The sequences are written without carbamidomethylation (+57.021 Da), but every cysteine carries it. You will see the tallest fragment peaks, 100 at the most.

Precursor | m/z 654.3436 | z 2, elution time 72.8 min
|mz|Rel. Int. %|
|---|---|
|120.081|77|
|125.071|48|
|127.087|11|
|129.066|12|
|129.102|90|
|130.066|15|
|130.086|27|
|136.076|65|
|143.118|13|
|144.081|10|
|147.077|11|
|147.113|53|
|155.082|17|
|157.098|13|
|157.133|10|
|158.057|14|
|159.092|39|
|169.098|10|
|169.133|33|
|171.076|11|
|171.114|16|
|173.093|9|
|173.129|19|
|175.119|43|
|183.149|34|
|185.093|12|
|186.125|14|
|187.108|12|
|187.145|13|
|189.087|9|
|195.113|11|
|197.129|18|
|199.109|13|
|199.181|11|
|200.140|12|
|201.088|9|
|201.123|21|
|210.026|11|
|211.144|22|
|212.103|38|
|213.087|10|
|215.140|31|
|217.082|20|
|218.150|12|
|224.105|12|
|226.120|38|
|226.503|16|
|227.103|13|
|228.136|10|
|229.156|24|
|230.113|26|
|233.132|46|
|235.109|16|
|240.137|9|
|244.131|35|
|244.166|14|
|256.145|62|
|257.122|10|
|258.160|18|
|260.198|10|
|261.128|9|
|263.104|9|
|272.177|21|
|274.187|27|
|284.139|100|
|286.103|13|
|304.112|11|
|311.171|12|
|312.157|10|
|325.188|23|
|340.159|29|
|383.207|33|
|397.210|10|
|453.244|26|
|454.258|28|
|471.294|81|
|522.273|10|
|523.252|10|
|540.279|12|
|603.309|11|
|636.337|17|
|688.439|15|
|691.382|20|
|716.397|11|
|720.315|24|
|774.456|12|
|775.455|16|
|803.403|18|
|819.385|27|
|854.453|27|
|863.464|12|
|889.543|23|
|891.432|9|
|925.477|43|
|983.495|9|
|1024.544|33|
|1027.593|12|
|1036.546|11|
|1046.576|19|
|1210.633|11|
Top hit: PWVAYGYPNLK, probability 0.99
Modifications: none
Theoretical neutral mass: 1306.6710 Da
Cleavages seen: 8 of 10
Neutral mass: 1306.673 Da
Specificity: one end was not made by the enzyme
Residues the ladder does not order: G6-Y7, P8-N9
Fragment assignments: 147.113 -> y1 | 260.198 -> y2 | 471.294 -> y4 | 691.382 -> y6 | 854.453 -> y7 | 925.477 -> y8 | 1024.544 -> y9 | 1210.633 -> y10 | 284.139 -> b2 | 383.207 -> b3 | 129.102 -> y1-H2O | 130.086 -> y1-NH3 | 454.258 -> y4-NH3 | 819.385 -> b7-H2O | 256.145 -> a2 | 325.188 -> PNL internal | 136.076 -> imm(Y) | 159.092 -> imm(W)

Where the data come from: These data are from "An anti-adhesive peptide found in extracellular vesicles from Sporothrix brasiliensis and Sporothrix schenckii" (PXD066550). The sample originates from Sporothrix sp. Protease for the digest: trypsin. Note that the data were acquired on Orbitrap Exploris 480 with HCD fragmentation.